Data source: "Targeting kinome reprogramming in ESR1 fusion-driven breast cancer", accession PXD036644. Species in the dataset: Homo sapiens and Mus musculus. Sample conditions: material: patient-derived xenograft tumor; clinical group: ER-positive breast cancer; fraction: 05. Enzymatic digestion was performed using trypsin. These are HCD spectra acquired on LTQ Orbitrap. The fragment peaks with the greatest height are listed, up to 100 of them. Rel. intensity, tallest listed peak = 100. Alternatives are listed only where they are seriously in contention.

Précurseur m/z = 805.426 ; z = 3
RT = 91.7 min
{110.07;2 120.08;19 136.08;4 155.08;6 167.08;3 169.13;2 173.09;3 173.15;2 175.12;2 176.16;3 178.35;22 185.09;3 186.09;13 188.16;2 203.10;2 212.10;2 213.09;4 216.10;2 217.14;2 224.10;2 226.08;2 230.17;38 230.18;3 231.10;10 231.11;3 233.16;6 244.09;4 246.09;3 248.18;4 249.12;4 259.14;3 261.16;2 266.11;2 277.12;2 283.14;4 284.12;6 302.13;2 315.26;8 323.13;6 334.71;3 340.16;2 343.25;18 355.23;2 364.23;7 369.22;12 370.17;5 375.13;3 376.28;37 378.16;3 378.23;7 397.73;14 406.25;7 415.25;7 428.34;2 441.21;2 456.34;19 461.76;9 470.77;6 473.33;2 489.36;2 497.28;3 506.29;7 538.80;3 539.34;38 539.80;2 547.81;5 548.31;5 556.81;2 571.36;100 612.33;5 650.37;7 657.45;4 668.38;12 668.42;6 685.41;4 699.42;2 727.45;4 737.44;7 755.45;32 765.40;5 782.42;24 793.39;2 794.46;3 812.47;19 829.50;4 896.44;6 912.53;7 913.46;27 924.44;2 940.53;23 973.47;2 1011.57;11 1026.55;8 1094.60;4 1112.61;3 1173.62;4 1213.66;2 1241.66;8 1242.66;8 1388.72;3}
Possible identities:
  [TMT6plex]-IIDPSGQATEFIMNEYK[TMT6plex] | 99%
Mods: a TMT 6/10/11-plex tag on the N-terminus and a TMT 6/10/11-plex tag on K17 | Formula: C103[13C]8H174N22[15N]2O33S | Explained intensity: 75% | Bond coverage: 16 of 16 | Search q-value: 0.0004
Peaks accounted for:
120.08	immonium F
136.08	immonium Y
155.08	int. AT-H2O
167.08	int. PS-H2O
173.09	int. AT
185.09	int. PS
186.09	int. GQ
203.10	int. TE-CO
213.09	int. DP
216.10	int. NE-CO
226.08	int. NE-H2O
230.17	cleaved tag
231.10	int. TE
233.16	int. FI-CO
244.09	int. NE
246.09	int. MN
249.12	int. EF-CO
261.16	int. FI
277.12	int. EF
284.12	int. ATE-H2O
302.13	int. ATE
315.26	a(1)
343.25	b(1)
370.17	int. PSGQ
375.13	int. MNE
376.28	y(1)
378.16	int. TEF
428.34	a(2)
441.21	int. PSGQA
456.34	b(2)
539.34	y(2)
571.36	b(3)
650.37	y(3)-H2O
668.38	y(3)
668.42	b(4)
727.45	a(5)
737.44	b(5)-H2O
755.45	b(5)
765.40	y(4)-NH3
782.42	y(4)
793.39	y(11)-NH3(2+)
794.46	b(6)-H2O
812.47	b(6)
896.44	y(5)-NH3
912.53	a(7)
913.46	y(5)
940.53	b(7)
1011.57	b(8)
1026.55	y(6)
1094.60	b(9)-H2O
1112.61	b(9)
1173.62	y(7)
1213.66	a(10)
1241.66	b(10)
1242.66	b(10) 13C
1388.72	b(11)